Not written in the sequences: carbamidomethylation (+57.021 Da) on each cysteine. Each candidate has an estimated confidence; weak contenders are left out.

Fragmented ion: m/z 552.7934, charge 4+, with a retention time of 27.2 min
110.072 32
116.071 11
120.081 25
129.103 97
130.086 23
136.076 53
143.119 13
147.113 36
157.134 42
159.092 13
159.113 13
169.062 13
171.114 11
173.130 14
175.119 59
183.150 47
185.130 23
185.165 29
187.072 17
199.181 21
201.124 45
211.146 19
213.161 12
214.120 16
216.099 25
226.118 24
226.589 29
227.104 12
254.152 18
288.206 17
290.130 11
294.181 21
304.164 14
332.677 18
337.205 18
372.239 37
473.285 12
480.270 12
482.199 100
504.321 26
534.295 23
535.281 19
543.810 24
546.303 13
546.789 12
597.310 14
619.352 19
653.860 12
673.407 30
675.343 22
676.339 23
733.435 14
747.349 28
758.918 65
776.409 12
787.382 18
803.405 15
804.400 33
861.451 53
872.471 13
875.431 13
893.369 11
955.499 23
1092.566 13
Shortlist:
1) HESQPIPLLTHGHTVSGEIR, 0.90
PTMs: none | Chemical formula: C96H154N30O30 | Precursor mass error: -0.1 ppm | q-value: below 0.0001
Annotated peaks: Imm-H (110.072), y1 (175.119), y2 (288.206), b5++ (290.130), b4 (482.199), y10++ (546.789), y11++ (597.310), y14++ (758.918), y9 (955.499), y10 (1092.566)

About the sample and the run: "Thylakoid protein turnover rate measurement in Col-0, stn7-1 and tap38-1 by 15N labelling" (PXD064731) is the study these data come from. The sample comes from Arabidopsis thaliana. Conditions of this sample: strain: Col-0; genotype: wild type; treatment: 15N metabolic labelling. Cleavage enzyme: trypsin. Fragment spectra were generated by HCD and measured on Orbitrap Exploris 240.